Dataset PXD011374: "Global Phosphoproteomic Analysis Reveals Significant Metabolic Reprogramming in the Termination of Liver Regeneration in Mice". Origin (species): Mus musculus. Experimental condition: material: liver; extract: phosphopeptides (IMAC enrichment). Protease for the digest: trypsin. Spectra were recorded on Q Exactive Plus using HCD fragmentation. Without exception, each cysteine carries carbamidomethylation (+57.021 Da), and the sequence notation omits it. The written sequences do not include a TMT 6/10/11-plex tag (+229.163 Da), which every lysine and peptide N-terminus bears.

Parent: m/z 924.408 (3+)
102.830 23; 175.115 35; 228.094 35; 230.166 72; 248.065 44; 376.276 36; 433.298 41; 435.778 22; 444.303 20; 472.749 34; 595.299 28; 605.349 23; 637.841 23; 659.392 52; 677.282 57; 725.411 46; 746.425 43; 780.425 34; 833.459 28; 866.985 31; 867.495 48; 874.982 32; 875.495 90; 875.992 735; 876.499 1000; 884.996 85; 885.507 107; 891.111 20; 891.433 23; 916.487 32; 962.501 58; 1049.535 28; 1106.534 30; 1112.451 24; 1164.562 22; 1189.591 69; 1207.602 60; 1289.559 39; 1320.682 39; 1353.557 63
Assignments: y2-H3PO4 at 248.065; b2 at 444.303; b4 at 659.392; y13-H3PO4++ at 677.282; b5 at 746.425; b6 at 833.459; b7 at 962.501; b8 at 1049.535; y10-H3PO4 at 1112.451; b10-H2O at 1189.591; b10 at 1207.602; b11 at 1320.682; y13-H3PO4 at 1353.557
Leading candidate: TLSQSSESGTLPSGPPGHTM(+15.99)EVS(+79.97)C
Match confidence: 0.65
Runners-up: TLSQSSESGTLPSGPPGHT(+79.97)M(+15.99)EVSC, 0.10; TLSQSSESGTLPS(+79.97)GPPGHTM(+15.99)EVSC, 0.10
From protein: Protein NDRG2 (Ndrg2, Q9QYG0) | Protein positions: 348-371 | Species: Mus musculus | Precursor neutral mass: 2770.202 Da